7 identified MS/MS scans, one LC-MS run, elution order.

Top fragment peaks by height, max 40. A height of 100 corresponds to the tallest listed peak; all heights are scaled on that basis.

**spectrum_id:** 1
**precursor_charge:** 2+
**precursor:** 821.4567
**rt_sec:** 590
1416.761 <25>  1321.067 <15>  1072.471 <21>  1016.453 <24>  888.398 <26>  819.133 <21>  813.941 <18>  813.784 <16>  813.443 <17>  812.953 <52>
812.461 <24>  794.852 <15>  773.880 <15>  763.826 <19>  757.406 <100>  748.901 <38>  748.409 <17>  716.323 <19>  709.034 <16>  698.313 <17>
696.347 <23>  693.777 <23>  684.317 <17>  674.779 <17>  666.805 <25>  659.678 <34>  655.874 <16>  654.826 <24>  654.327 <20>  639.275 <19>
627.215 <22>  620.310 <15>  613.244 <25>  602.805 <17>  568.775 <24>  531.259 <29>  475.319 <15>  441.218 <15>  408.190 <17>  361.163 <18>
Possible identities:
1. KPPTDEELKETVKK (90%)
Precursor error: +0.2 ppm
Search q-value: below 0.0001
Assigned peaks: {"y4": 475.319, "b13++": 748.409, "y13-NH3++": 748.901, "y13++": 757.406, "p-H2O++": 812.461, "p-NH3++": 812.953, "y12": 1416.761}

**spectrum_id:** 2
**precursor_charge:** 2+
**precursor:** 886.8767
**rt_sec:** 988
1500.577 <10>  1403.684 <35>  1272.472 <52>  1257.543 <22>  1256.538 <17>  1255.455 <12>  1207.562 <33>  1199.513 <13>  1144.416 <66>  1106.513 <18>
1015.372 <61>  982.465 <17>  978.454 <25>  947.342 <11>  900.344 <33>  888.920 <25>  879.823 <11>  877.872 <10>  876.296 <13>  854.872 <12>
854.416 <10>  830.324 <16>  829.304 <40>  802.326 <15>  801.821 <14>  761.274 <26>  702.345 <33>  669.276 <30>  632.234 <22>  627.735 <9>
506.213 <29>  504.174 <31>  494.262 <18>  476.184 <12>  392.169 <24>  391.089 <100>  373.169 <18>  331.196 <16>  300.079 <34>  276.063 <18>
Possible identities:
1. LGC[Carbamidomethyl]GEGGC[Carbamidomethyl]GAC[Carbamidomethyl]TVM[Oxidation]ISK (90%)
Precursor error: +1.5 ppm
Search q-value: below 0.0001
Assigned peaks: {"y4": 494.262, "y15++": 801.821, "y15++ isotope": 802.326, "y16++": 830.324, "y7": 854.416, "p-CH4SO++": 854.872, "p-H2O++": 877.872, "y9": 982.465, "y11": 1199.513, "y12": 1256.538, "y12 isotope": 1257.543}

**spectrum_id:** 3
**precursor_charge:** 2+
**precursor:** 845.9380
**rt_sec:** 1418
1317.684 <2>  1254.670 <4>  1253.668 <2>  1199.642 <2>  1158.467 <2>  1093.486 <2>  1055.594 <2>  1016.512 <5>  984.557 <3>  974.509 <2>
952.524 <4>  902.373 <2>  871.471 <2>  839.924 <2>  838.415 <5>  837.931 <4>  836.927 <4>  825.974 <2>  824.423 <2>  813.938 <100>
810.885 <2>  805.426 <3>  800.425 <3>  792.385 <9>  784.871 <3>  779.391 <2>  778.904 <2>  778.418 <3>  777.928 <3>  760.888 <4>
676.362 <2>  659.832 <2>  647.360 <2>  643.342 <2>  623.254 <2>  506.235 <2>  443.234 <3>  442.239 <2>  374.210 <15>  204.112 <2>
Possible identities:
1. SFGNLRPVLAM[Oxidation]DAQR (90%)
Precursor error: -0.4 ppm
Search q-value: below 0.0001
Assigned peaks: {"y3": 374.210, "p-CH4SO++": 813.938, "p-H2O++": 836.927, "b8": 871.471, "b9": 984.557, "y9": 1016.512, "b10": 1055.594}

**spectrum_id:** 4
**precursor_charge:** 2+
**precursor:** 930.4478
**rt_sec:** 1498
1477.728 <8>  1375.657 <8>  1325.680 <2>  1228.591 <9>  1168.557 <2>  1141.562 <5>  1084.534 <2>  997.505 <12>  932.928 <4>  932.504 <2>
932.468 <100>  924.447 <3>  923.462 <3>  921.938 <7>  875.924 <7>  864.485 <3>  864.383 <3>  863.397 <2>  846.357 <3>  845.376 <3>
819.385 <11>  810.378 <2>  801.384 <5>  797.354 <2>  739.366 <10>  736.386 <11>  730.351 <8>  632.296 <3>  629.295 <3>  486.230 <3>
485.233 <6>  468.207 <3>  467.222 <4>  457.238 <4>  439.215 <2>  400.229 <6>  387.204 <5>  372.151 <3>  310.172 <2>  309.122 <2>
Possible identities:
1. EGANIFSGSPVATNDPQR (99%)
Precursor error: +0.1 ppm
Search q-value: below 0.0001
Assigned peaks: {"b4": 372.151, "y3": 400.229, "a5": 457.238, "b5-H2O": 467.222, "b5-NH3": 468.207, "b5": 485.233, "y5": 629.295, "b6": 632.296, "y6": 730.351, "y7": 801.384, "b9-H2O": 845.376, "b9-NH3": 846.357, "b9": 863.397, "p-NH3++": 921.938, "y9": 997.505, "y10": 1084.534, "y11": 1141.562, "y12": 1228.591, "y13": 1375.657}

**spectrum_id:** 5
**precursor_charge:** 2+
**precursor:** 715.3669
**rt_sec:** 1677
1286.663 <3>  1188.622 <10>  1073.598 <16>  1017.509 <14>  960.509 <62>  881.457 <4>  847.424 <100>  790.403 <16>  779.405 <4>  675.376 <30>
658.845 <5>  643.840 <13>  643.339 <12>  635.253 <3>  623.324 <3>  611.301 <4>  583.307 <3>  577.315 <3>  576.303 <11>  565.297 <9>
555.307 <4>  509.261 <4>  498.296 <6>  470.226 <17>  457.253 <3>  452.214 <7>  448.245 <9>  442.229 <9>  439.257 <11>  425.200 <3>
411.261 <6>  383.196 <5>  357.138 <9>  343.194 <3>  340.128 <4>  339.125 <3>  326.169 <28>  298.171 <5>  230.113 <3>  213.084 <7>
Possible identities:
1. GSPDLLGDVQSSVR (99%)
Precursor error: -1.1 ppm
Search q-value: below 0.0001
Assigned peaks: {"int. PD": 213.084, "int. PDL": 326.169, "b4-H2O": 339.125, "b4": 357.138, "int. PDLL": 439.257, "a5": 442.229, "y4": 448.245, "b5-H2O": 452.214, "b5": 470.226, "b6-H2O": 565.297, "y5": 576.303, "b6": 583.307, "int. PDLLGD": 611.301, "y12++": 643.339, "y12++ isotope": 643.840, "y6": 675.376, "y7": 790.403, "y8": 847.424, "y9": 960.509, "y10": 1073.598, "y11": 1188.622}

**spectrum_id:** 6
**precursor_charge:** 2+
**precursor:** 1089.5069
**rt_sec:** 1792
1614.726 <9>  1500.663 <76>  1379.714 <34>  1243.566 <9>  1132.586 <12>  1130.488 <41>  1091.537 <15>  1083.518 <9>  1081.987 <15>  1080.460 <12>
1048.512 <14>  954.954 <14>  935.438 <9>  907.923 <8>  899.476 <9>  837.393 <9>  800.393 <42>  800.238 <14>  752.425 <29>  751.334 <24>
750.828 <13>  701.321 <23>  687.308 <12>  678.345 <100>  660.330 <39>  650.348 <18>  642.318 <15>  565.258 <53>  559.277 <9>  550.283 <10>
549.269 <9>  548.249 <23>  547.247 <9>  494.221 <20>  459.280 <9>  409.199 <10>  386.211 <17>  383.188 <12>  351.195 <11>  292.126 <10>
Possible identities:
1. TTYQALPC[Carbamidomethyl]LPSM[Oxidation]YSYPNR (90%)
Precursor error: +3.3 ppm
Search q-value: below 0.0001
Assigned peaks: {"int. YQ": 292.126, "y3": 386.211, "b4": 494.221, "b5-H2O": 547.247, "y4": 549.269, "b5": 565.258, "a6": 650.348, "b6-H2O": 660.330, "b6": 678.345, "y12++": 750.828, "b8": 935.438, "b9": 1048.512, "y9": 1130.488, "y10": 1243.566, "y12": 1500.663}

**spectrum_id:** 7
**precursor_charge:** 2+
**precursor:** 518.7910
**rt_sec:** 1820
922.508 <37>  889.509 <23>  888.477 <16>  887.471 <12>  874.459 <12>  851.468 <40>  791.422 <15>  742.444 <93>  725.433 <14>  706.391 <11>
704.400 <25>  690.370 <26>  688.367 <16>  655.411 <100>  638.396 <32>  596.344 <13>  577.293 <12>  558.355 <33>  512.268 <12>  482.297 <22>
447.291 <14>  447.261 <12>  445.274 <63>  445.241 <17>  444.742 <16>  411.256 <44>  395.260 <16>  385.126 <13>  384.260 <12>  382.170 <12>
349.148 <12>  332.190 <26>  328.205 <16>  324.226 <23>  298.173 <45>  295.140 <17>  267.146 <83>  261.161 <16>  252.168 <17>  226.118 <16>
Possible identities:
1. FFSPLLANK (99%)
Precursor error: -7.6 ppm
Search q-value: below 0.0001
Assigned peaks: {"y2": 261.161, "a2": 267.146, "b2": 295.140, "int. SPL": 298.173, "int. PLL": 324.226, "y6++": 328.205, "y3": 332.190, "b3": 382.170, "int. PLLA": 395.260, "int. SPLL": 411.256, "int. FSPL": 445.241, "y4": 445.274, "y5": 558.355, "y6-NH3": 638.396, "y6": 655.411, "y7-NH3": 725.433, "y7": 742.444, "y8": 889.509}

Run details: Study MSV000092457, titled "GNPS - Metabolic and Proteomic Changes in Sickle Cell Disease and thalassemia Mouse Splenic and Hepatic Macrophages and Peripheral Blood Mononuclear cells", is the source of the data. This one is from Mus musculus. The study asks how macrophage metabolism and proteome are reprogrammed in two mouse models of beta-globin disorders: Berkeley sickle cell mice (Berk-ss) and beta-thalassemia mice (Hbbth3/+). Both are compared with background C57BL6/J mice. Spleen macrophages, liver macrophages and peripheral blood mononuclear cells were profiled by metabolomics and proteomics. The digest was prepared with trypsin. The mass spectrometer was timsTOF Pro 2.